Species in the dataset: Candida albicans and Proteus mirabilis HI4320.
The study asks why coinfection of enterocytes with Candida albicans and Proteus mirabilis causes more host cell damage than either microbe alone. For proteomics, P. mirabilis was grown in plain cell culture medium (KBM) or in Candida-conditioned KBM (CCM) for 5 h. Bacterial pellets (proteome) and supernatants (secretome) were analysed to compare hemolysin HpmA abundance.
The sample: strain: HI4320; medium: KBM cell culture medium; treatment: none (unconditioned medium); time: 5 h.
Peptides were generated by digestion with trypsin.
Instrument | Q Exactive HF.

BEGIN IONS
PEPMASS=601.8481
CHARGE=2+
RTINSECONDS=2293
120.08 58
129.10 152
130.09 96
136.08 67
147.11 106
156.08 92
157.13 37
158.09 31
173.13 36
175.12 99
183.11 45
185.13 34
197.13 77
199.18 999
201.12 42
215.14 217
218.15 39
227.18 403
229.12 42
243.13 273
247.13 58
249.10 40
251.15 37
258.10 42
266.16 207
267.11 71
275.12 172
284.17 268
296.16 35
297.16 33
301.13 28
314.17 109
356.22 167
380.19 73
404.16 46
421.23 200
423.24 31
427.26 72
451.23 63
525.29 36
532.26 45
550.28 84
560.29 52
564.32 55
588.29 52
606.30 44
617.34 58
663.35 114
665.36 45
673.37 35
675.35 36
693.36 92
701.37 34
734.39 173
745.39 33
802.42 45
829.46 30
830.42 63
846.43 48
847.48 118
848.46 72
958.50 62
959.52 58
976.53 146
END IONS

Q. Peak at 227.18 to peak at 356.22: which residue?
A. Delta = 129.04; match: glutamate (E) (residue mass 129.04).

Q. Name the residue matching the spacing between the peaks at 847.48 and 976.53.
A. They sit 129.05 apart, and that matches glutamate (E) (residue mass 129.04).

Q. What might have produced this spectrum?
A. LIELALEHHK
Posterior probability: 99%

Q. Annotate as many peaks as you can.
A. {"129.10": "y1-H2O", "130.09": "y1-NH3", "147.11": "y1", "157.13": "internal LA-CO", "185.13": "internal LA", "199.18": "a2", "215.14": "internal IE-CO", "227.18": "b2", "243.13": "internal IE", "247.13": "internal HH-CO", "249.10": "internal EH-H2O", "266.16": "y2-H2O", "267.11": "internal EH", "275.12": "internal HH", "284.17": "y2", "296.16": "internal ELA-H2O", "314.17": "internal ELA", "356.22": "b3", "380.19": "internal LEH", "404.16": "internal EHH", "421.23": "y3", "427.26": "internal IELA", "451.23": "internal ALEH", "532.26": "y4-H2O", "550.28": "y4", "663.35": "y5", "734.39": "y6", "829.46": "y7-H2O", "847.48": "y7", "958.50": "y8-H2O", "976.53": "y8"}

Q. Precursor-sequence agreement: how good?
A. m/z (calc) = 601.8482; error = -0.2 ppm.